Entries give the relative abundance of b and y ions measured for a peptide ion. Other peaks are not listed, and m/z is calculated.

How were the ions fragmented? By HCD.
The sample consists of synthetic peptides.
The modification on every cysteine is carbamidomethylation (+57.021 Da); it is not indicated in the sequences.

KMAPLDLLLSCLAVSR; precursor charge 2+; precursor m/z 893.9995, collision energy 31
1456.819 , 100 [y13]
905.487 , 52 [y8]
792.403 , 43 [y7]
1018.571 , 42 [y9]
1131.655 , 39 [y10]
1246.682 , 30 [y11]
331.180 , 28 [b3]
1527.856 , 28 [y14]
1658.897 , 17 [y15]
1359.766 , 14 [y12]
175.119 , 12 [y1]
728.913 , 12 [y13^2]
656.344 , 10 [b6]
705.371 , 10 [y6]
764.432 , 10 [y14^2]
769.428 , 8 [b7]
882.512 , 8 [b8]
995.596 , 8 [b9]
262.151 , 6 [y2]
361.219 , 4 [y3]
541.317 , 4 [b5]
432.257 , 3 [y4]
1426.780 , 3 [b13]
1525.848 , 3 [b14]

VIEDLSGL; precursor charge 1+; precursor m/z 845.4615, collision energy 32
457.229 , 100 [b4]
213.160 , 63 [b2]
276.155 , 18 [y3]
342.202 , 14 [b3]
570.313 , 11 [b5]
189.123 , 6 [y2]
389.239 , 6 [y4]
657.345 , 6 [b6]
132.102 , 4 [y1]
633.309 , 4 [y6]
714.367 , 4 [b7]
504.266 , 3 [y5]

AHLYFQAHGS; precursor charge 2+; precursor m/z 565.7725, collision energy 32
209.103 , 100 [b2]
322.187 , 36 [b3]
922.442 , 36 [y8]
300.130 , 33 [y3]
809.358 , 29 [y7]
760.378 , 19 [b6]
530.254 , 16 [y9^2]
646.294 , 14 [y6]
831.415 , 12 [b7]
371.167 , 11 [y4]
485.251 , 6 [b4]
106.050 , 4 [y1]
499.226 , 4 [y5]
632.319 , 4 [b5]
484.741 , 3 [b8^2]
513.251 , 2 [b9^2]
380.692 , 1 [b6^2]

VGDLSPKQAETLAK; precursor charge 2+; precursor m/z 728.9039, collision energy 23
985.568 , 100 [y9]
593.346 , 83 [y11^2]
1072.600 , 36 [y10]
472.240 , 29 [b5]
1310.695 , 28 [b13]
218.150 , 27 [y2]
650.859 , 25 [y12^2]
679.370 , 24 [y13^2]
536.803 , 23 [y10^2]
1239.658 , 23 [b12]
432.282 , 22 [y4]
272.124 , 19 [b3]
147.113 , 17 [y1]
1025.526 , 15 [b10]
493.287 , 14 [y9^2]
655.851 , 14 [b13^2]
563.791 , 12 [b11^2]
385.208 , 10 [b4]
760.420 , 10 [y7]
1126.574 , 10 [b11]
620.333 , 9 [b12^2]
331.234 , 6 [y3]
632.361 , 6 [y6]
888.515 , 6 [y8]
825.446 , 5 [b8]
561.324 , 3 [y5]
157.097 , 2 [b2]

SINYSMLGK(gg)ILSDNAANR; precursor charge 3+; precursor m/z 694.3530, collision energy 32
747.338 , 100 [y7]
860.422 , 82 [y8]
973.506 , 50 [y9]
201.123 , 32 [b2]
545.279 , 29 [y5]
861.430 , 27 [b15^2]
1272.666 , 27 [y11]
660.306 , 26 [y6]
315.166 , 25 [b3]
360.199 , 11 [y3]
802.415 , 11 [y14^2]
636.836 , 10 [y11^2]
175.119 , 9 [y1]
431.236 , 9 [y4]
693.378 , 9 [y12^2]
1385.750 , 9 [y12]
883.946 , 8 [y15^2]
940.968 , 7 [y16^2]
1215.644 , 7 [y10]
289.162 , 6 [y2]
608.326 , 5 [y10^2]
1108.546 , 5 [b9]
758.899 , 4 [y13^2]
478.230 , 3 [b4]
565.262 , 3 [b5]
809.386 , 3 [b7]
1221.630 , 3 [b10]
1516.790 , 3 [y13]
866.408 , 2 [b8]
1603.822 , 2 [y14]
374.173 , 1 [y7^2]

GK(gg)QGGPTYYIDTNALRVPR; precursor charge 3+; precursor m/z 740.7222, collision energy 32
896.971 , 100 [y16^2]
961.000 , 76 [y17^2]
839.949 , 29 [y14^2]
868.460 , 29 [y15^2]
463.780 , 27 [y8^2]
740.899 , 20 [y12^2]
300.167 , 14 [b2]
428.225 , 12 [b3]
659.367 , 11 [y11^2]
926.553 , 11 [y8]
272.172 , 5 [y2]
521.294 , 5 [y9^2]
577.836 , 5 [y10^2]
186.124 , 4 [y3^2]
791.423 , 4 [y13^2]
175.119 , 3 [y1]
371.240 , 2 [y3]
485.247 , 2 [b4]
542.268 , 2 [b5]
1041.580 , 2 [y9]
1317.727 , 2 [y11]
1154.664 , 1 [y10]

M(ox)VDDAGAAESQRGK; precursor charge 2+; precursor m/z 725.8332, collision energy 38
903.464 , 100 [y9]
1204.555 , 74 [y12]
974.501 , 59 [y10]
775.406 , 53 [y7]
846.443 , 42 [y8]
575.326 , 40 [y5]
247.111 , 36 [b2]
1089.528 , 29 [y11]
362.138 , 28 [b3]
704.369 , 25 [y6]
477.165 , 21 [b4]
602.781 , 10 [y12^2]
360.235 , 8 [y3]

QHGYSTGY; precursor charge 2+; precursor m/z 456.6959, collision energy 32
182.081 , 100 [y1]
239.103 , 37 [y2]
323.146 , 23 [b3]
486.210 , 20 [b4]
266.125 , 18 [b2]
731.311 , 11 [b7]
573.242 , 8 [b5]
674.289 , 5 [b6]

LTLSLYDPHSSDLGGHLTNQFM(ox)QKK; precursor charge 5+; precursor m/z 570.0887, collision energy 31
681.002 , 100 [y18^3]
215.139 , 64 [b2]
648.651 , 31 [y17^3]
903.955 , 28 [b17^2]
773.699 , 27 [y20^3]
840.404 , 22 [y22^3]
1021.000 , 20 [y18^2]
759.398 , 16 [y13^2]
1040.519 , 15 [y8]
147.113 , 13 [y1]
702.856 , 12 [y12^2]
811.394 , 12 [y21^3]
506.601 , 11 [y13^3]
550.302 , 10 [y4]
577.305 , 9 [y9^2]
697.370 , 9 [y5]
719.344 , 9 [y19^3]
860.428 , 9 [y15^2]
972.473 , 8 [y17^2]
939.472 , 7 [y7]
275.208 , 6 [y2]
645.835 , 6 [y10^2]
674.346 , 6 [y11^2]
825.429 , 6 [y6]
403.266 , 4 [y3]
415.255 , 4 [b4]
520.774 , 4 [b9^2]
602.972 , 4 [b17^3]
816.912 , 4 [y14^2]
1153.603 , 4 [y9]
430.892 , 3 [y10^3]
468.907 , 3 [y12^3]
806.429 , 3 [b7]
1078.513 , 3 [y19^2]
470.239 , 2 [y7^2]
750.372 , 2 [b14^2]
815.390 , 2 [b22^3]
1160.045 , 2 [y20^2]
564.290 , 1 [b10^2]
717.355 , 1 [b20^3]
847.413 , 1 [b16^2]

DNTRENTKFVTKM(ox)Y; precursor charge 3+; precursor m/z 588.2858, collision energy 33
329.117 , 100 [y2]
553.765 , 100 [b9^2]
717.870 , 85 [b12^2]
831.359 , 76 [b7]
558.259 , 65 [y4]
182.081 , 59 [y1]
730.311 , 54 [b6]
804.396 , 53 [y6]
457.212 , 41 [y3]
230.077 , 37 [b2]
603.299 , 37 [b10^2]
657.328 , 35 [y5]
959.454 , 32 [b8]
487.226 , 24 [b4]
616.269 , 24 [b5]
480.231 , 19 [b8^2]
653.823 , 18 [b11^2]
416.183 , 13 [b7^2]
466.749 , 10 [y7^2]
331.125 , 6 [b3]
517.273 , 6 [y8^2]
574.294 , 6 [y9^2]
1106.522 , 6 [b9]
767.390 , 4 [y12^2]
791.388 , 4 [b13^2]
932.491 , 4 [y7]
1205.591 , 4 [b10]
365.659 , 3 [b6^2]
402.702 , 3 [y6^2]

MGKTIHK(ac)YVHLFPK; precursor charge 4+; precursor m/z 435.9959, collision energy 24
537.311 , 100 [y8^2]
244.166 , 12 [y2]
712.906 , 11 [y11^2]
605.840 , 9 [y9^2]
619.329 , 8 [b10^2]
404.229 , 7 [y9^3]
413.222 , 6 [b10^3]
518.305 , 6 [y12^3]
504.318 , 5 [y4]
749.405 , 5 [b12^2]
147.113 , 4 [y1]
391.234 , 4 [y3]
419.734 , 4 [b7^2]
499.939 , 4 [b12^3]
662.382 , 4 [y10^2]
675.871 , 4 [b11^2]
641.377 , 3 [y5]
450.917 , 2 [b11^3]
532.290 , 2 [b13^3]
189.069 , 1 [b2]
321.192 , 1 [y5^2]
452.258 , 1 [y7^2]
475.606 , 1 [y11^3]
501.266 , 1 [b8^2]

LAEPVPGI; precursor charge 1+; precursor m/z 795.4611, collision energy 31
286.176 , 100 [y3]
482.297 , 19 [y5]
510.292 , 19 [b5]
185.128 , 17 [b2]
411.224 , 17 [b4]
314.171 , 14 [b3]
385.245 , 3 [y4]

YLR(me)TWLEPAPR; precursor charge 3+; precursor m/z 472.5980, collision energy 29
440.262 , 100 [y4]
220.634 , 22 [y4^2]
734.398 , 20 [b5]
847.482 , 20 [b6]
569.304 , 13 [y5]
272.172 , 12 [y2]
976.525 , 11 [b7]
343.209 , 8 [y3]
570.320 , 6 [y9^2]
367.703 , 5 [b5^2]
175.119 , 4 [y1]
626.862 , 4 [y10^2]
682.388 , 4 [y6]
447.271 , 3 [b3]
424.245 , 2 [b6^2]
548.319 , 2 [b4]

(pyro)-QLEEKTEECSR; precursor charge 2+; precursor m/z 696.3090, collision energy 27
781.315 , 100 [y6]
519.730 , 39 [y8^2]
455.208 , 38 [y7^2]
680.267 , 37 [y5]
551.224 , 25 [y4]
909.409 , 23 [y7]
712.351 , 20 [b6]
422.182 , 18 [y3]
354.166 , 16 [b3]
584.251 , 13 [y9^2]
175.119 , 11 [y1]
225.123 , 8 [b2]
970.436 , 8 [b8]
1038.452 , 7 [y8]
483.209 , 6 [b4]
841.394 , 6 [b7]
262.151 , 5 [y2]